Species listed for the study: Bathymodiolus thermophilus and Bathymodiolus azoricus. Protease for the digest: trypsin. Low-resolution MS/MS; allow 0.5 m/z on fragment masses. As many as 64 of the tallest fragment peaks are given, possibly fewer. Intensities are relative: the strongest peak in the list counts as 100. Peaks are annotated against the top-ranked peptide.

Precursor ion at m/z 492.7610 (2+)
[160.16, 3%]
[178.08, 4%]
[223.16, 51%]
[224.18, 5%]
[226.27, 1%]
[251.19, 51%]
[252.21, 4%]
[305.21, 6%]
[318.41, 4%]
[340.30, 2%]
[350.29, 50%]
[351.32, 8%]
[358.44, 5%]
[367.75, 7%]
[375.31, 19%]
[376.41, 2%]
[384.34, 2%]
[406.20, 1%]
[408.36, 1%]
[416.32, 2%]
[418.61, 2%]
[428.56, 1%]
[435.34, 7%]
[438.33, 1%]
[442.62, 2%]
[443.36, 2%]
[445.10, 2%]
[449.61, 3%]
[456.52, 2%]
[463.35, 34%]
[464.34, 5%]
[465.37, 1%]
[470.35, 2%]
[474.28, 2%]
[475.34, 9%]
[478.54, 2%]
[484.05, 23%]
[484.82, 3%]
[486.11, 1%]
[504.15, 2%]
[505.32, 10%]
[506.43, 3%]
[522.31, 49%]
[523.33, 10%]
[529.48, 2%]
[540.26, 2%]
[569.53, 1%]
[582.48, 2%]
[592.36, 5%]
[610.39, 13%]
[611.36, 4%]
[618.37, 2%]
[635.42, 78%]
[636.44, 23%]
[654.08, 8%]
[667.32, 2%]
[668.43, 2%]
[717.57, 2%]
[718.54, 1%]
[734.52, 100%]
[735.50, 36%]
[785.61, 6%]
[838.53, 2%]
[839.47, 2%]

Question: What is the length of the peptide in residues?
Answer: Peptide length = 9 residues.

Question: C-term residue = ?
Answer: It is lysine (K).

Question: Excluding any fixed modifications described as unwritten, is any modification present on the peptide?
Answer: No, nothing to report.

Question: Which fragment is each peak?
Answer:
734.52 → y7+
635.42 → y6+
223.16 → a2+
251.19 → b2+
350.29 → b3+
522.31 → y5+
735.50 → y7+ isotope
463.35 → b4+
636.44 → y6+ isotope
484.05 → parent-H2O++
375.31 → y4+
610.39 → b5+
505.32 → y5-NH3+
523.33 → y5+ isotope
351.32 → b3+ isotope
435.34 → a4+
367.75 → y7++
464.34 → b4+ isotope
592.36 → b5-H2O+
611.36 → b5+ isotope
506.43 → y5-NH3+ isotope
717.57 → y7-NH3+
376.41 → y4+ isotope
667.32 → b6+
838.53 → b8+
718.54 → y7-NH3+ isotope

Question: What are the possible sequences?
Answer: SYVIFGGNK, 99%

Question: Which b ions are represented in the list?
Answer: b2, b3, b4, b5, b6 and b8.

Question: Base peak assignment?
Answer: The m/z 734.52 peak is y7+, meaning the last 7 residues (VIFGGNK), charge 1+.

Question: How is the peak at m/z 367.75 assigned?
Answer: The ion y7++ accounts for m/z 367.75: the last 7 residues (VIFGGNK), charge 2+.

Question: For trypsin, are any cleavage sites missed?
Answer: No.